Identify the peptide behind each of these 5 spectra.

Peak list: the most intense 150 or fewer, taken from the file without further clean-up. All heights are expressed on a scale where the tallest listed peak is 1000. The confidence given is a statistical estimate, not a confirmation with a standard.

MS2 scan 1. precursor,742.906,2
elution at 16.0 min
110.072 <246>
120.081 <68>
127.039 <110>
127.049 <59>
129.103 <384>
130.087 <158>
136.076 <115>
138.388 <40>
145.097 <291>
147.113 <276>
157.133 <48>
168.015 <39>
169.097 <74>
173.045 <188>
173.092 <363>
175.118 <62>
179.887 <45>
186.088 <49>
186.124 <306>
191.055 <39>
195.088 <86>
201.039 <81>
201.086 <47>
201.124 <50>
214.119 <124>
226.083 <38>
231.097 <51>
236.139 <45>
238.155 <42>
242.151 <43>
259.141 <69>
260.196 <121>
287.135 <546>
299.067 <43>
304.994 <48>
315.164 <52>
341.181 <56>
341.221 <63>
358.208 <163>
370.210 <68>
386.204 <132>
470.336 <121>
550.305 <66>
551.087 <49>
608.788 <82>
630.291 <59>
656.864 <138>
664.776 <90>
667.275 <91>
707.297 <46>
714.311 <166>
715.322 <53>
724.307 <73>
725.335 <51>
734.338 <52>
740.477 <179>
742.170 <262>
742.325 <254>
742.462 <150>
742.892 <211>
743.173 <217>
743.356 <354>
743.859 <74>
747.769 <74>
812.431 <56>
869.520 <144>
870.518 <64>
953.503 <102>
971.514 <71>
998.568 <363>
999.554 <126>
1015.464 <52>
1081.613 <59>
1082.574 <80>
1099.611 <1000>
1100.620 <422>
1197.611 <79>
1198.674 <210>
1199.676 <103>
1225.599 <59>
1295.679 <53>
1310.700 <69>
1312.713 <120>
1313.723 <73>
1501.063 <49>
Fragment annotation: 147.113: y1 +K, 260.196: y2 +I, 470.336: y4 +PI, 740.477: y6 +NR, 869.520: y7 +E, 998.568: y8 +E, 1099.611: y9 +T, 550.305: y9++, 1198.674: y10 +V, 1312.713: y11 +N, 656.864: y11++, 173.092: b2 +TA, 287.135: b3 +N, 386.204: b4 +V, 1015.464: b9, 1225.599: b11 +PI, 129.103: y1-H2O, 130.087: y1-NH3, 1081.613: y9-H2O, 1082.574: y9-NH3, 1295.679: y11-NH3, 145.097: a2, 259.141: a3, 358.208: a4, 186.088: internal-AN, 186.124: internal-NV-CO, 201.124: internal-VT, 214.119: internal-NV, 231.097: internal-TE, 315.164: internal-NVT, 870.518: y7 13C, 1100.620: y9 13C, 1199.676: y10 13C, 1313.723: y11 13C
Candidate: TANVTEENRPIIK (confidence 99%)

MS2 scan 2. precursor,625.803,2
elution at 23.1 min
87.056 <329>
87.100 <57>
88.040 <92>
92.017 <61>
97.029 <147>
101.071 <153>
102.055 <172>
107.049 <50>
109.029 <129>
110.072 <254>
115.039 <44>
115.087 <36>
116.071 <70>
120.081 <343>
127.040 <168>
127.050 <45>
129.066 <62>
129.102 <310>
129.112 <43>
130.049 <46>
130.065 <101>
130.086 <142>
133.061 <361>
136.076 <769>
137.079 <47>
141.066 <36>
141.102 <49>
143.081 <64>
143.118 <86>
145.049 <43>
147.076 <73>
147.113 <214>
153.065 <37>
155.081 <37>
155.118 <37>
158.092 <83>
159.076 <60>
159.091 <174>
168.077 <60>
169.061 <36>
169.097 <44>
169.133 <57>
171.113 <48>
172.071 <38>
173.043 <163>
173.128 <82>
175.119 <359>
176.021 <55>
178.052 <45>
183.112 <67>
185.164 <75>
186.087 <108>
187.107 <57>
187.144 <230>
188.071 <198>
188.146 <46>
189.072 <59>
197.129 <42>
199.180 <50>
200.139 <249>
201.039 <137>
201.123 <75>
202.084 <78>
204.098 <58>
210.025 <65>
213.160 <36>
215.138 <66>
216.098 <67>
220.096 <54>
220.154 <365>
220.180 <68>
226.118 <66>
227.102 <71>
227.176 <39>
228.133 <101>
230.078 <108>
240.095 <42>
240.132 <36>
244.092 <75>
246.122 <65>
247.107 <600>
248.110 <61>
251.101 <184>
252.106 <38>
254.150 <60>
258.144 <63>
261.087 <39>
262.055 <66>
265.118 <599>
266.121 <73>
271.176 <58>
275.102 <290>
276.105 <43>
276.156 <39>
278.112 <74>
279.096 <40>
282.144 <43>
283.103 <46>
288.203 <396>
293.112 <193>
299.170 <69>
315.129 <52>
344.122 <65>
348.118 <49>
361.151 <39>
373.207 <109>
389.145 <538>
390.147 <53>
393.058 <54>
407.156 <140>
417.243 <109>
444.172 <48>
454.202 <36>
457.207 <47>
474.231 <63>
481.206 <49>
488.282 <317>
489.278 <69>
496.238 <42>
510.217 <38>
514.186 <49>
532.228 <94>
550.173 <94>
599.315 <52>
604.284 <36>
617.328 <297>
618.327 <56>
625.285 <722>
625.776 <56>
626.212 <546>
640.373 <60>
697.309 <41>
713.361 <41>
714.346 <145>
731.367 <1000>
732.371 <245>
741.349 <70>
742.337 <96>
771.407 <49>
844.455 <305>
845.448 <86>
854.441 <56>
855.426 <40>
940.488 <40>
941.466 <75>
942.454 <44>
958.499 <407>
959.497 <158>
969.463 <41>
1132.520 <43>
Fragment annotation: 175.119: y1 +R, 288.203: y2 +L, 417.243: y3 +E, 488.282: y4 +A, 617.328: y5 +E, 731.367: y6 +N, 844.455: y7 +I, 958.499: y8 +N, 293.112: b2 +EY, 407.156: b3 +N, 158.092: y1-NH3, 271.176: y2-NH3, 599.315: y5-H2O, 713.361: y6-H2O, 714.346: y6-NH3, 940.488: y8-H2O, 941.466: y8-NH3, 275.102: b2-H2O, 389.145: b3-H2O, 102.055: a1, 265.118: a2, 200.139: internal-NI-CO, 216.098: internal-NE-CO, 228.133: internal-NI, 244.092: internal-NE, 278.112: internal-YN, 315.129: internal-NEA, 444.172: internal-NEAE, 87.056: Imm-N, 129.112: Imm-R, 136.076: Imm-Y, 137.079: Imm-Y 13C, 266.121: a2 13C, 276.105: b2-H2O 13C, 390.147: b3-H2O 13C, 618.327: y5 13C, 732.371: y6 13C, 959.497: y8 13C
Candidate: EYNINEAELR (confidence 99%)

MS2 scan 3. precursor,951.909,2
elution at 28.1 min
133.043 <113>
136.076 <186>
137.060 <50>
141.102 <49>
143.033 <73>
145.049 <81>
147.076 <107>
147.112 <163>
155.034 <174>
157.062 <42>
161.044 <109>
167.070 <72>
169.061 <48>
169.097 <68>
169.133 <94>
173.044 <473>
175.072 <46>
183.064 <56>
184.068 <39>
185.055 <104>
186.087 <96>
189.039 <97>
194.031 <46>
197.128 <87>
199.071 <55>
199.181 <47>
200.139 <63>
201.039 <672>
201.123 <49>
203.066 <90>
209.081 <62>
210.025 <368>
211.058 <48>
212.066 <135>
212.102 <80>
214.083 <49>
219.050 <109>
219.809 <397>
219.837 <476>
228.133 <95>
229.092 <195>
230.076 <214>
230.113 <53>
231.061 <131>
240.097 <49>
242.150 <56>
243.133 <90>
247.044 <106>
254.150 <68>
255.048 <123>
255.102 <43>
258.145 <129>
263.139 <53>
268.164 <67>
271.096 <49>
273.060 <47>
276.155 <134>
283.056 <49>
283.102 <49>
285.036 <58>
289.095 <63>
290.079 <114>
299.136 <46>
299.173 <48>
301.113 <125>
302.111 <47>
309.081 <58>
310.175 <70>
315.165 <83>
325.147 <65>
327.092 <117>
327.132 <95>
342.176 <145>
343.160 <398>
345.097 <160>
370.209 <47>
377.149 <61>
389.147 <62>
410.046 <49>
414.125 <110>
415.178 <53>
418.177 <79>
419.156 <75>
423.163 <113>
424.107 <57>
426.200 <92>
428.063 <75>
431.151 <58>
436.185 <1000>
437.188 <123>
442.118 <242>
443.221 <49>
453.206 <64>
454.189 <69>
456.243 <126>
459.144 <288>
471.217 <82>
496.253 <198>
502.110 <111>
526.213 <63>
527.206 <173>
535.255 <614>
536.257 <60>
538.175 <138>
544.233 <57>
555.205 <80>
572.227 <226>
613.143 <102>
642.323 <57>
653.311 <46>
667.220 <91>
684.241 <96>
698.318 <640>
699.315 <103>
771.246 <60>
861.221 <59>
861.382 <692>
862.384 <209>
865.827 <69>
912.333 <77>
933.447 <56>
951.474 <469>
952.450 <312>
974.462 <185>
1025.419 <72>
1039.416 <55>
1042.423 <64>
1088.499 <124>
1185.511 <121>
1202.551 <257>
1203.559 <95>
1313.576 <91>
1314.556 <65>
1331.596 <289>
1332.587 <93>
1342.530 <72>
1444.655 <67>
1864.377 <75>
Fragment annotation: 147.112: y1 +K, 276.155: y2 +E, 436.185: y3 +C[Carbamidomethyl], 535.255: y4 +V, 698.318: y5 +Y, 861.382: y6 +Y, 974.462: y7 +I, 1088.499: y8 +N, 1202.551: y9 +N, 1331.596: y10 +E, 1444.655: y11 +L, 231.061: b2 +DD, 345.097: b3 +N, 459.144: b4 +N, 572.227: b5 +L, 1042.423: b9, 258.145: y2-H2O, 418.177: y3-H2O, 419.156: y3-NH3, 1185.511: y9-NH3, 1313.576: y10-H2O, 1314.556: y10-NH3, 327.092: b3-H2O, 442.118: b4-NH3, 555.205: b5-NH3, 684.241: b6-NH3, 912.333: b8-NH3, 1025.419: b9-NH3, 203.066: a2, 431.151: a4, 544.233: a5, 200.139: internal-NL-CO, 228.133: internal-NL, 229.092: internal-NN, 230.076: internal-DN, 243.133: internal-LE, 263.139: internal-YV, 290.079: internal-C[Carbamidomethyl]E, 299.136: internal-YY-CO, 327.132: internal-YY, 342.176: internal-NNL, 389.147: internal-VC[Carbamidomethyl]E, 426.200: internal-YYV, 471.217: internal-NNLE, 133.043: Imm-C(cam), 136.076: Imm-Y, 437.188: y3 13C, 536.257: y4 13C, 862.384: y6 13C, 1203.559: y9 13C
Candidate: DDNNLENNIYYVC[Carbamidomethyl]EK (confidence 99%)

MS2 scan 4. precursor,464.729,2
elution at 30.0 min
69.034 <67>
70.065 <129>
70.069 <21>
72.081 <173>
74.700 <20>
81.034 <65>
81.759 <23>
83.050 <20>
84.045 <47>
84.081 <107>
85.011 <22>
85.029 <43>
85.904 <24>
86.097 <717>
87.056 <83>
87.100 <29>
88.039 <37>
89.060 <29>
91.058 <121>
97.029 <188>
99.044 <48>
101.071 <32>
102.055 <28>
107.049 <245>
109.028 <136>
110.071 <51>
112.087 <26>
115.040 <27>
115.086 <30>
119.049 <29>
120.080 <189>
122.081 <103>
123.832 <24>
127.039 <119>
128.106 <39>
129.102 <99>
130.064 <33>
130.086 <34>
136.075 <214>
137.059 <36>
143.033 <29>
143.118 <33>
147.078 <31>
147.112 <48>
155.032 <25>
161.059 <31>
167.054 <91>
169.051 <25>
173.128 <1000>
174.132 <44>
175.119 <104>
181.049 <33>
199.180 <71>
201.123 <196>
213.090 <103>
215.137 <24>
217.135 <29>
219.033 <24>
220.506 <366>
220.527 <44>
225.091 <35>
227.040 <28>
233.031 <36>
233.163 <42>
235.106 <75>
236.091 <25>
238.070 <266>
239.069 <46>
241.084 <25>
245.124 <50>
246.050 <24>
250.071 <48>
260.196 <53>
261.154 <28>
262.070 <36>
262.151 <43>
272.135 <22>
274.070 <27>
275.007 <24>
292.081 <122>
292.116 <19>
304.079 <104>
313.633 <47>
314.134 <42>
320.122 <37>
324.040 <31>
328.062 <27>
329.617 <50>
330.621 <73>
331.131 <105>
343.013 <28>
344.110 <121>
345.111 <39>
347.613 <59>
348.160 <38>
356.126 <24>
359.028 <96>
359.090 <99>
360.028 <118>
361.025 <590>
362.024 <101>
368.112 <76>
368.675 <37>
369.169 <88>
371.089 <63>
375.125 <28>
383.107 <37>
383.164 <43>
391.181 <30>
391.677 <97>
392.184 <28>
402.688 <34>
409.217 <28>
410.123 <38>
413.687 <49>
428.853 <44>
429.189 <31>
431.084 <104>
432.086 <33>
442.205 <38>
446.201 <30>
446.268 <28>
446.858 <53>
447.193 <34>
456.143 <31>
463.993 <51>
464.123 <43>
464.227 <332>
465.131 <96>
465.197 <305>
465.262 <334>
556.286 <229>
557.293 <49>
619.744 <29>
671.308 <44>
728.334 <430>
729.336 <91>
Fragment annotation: 175.119: y1 +R, 262.151: y2 +S, 409.217: y3 +F, 556.286: y4 +F, 671.308: y5 +D, 728.334: y6 +G, 201.123: b2 +SL, 245.124: y2-NH3, 173.128: a2, 320.122: internal-GDF, 86.097: Imm-L/I, 88.039: Imm-D, 112.087: Imm-R-NH3, 120.080: Imm-F, 87.100: Imm-L/I 13C, 174.132: a2 13C, 557.293: y4 13C, 729.336: y6 13C
Candidate: SLGDFFSR (confidence 99%)

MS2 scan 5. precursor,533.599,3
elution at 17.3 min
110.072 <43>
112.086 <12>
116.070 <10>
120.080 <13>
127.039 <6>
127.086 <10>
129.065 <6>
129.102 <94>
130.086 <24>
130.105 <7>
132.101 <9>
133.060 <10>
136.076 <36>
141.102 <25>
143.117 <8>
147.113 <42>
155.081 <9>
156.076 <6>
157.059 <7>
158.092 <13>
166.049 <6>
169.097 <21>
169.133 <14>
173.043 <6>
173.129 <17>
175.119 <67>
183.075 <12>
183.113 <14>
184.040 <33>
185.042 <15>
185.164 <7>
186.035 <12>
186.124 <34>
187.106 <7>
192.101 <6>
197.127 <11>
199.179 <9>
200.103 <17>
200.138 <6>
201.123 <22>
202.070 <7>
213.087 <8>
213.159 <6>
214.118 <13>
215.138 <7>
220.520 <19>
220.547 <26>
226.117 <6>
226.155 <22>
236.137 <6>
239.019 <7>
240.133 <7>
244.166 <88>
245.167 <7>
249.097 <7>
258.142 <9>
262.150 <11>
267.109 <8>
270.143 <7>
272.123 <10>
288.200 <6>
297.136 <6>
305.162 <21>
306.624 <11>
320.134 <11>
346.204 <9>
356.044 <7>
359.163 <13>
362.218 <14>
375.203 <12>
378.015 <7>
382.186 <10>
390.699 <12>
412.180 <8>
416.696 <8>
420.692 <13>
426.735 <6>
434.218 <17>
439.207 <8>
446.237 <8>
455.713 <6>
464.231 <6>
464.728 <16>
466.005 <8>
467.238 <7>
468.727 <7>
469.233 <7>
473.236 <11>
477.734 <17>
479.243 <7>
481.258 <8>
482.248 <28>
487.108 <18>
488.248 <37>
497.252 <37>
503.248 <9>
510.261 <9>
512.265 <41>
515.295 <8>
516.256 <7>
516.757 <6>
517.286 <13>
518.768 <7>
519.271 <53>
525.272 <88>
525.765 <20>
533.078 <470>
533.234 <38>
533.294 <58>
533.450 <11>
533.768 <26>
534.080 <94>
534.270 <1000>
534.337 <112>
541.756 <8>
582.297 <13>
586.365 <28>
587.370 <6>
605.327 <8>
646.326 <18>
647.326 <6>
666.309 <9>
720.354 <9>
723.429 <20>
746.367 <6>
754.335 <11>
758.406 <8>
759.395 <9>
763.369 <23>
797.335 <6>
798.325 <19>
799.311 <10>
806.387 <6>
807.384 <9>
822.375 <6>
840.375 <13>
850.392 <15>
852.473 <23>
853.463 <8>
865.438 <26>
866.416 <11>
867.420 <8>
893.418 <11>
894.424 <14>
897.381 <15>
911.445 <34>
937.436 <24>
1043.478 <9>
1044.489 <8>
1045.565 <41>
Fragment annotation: 147.113: y1 +K, 244.166: y2 +P, 375.203: y3 +M, 446.237: y4 +A, 517.286: y5 +A, 646.326: y6 +E, 759.395: y7 +I, 840.375: b7, 420.692: b7++, 541.756: b9++ +IE, 129.102: y1-H2O, 130.086: y1-NH3, 226.155: y2-H2O, 297.136: b5-NH3++, 822.375: b7-H2O, 412.180: b7-NH3++, 468.727: b8-NH3++, 110.072: Imm-H, 130.105: y1-H2O 13C, 245.167: y2 13C, 469.233: b8-NH3++ 13C, 647.326: y6 13C
Candidate: KTDHQTEIEAAMPK (confidence 99%)

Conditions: The sample derives from Plasmodium falciparum 3D7. Sample conditions: treatment: Myc-Trap immunoprecipitation; extract: anti-Myc immunoprecipitate eluate. Cleaved with trypsin. Fragmentation: HCD; instrument: Q Exactive HF.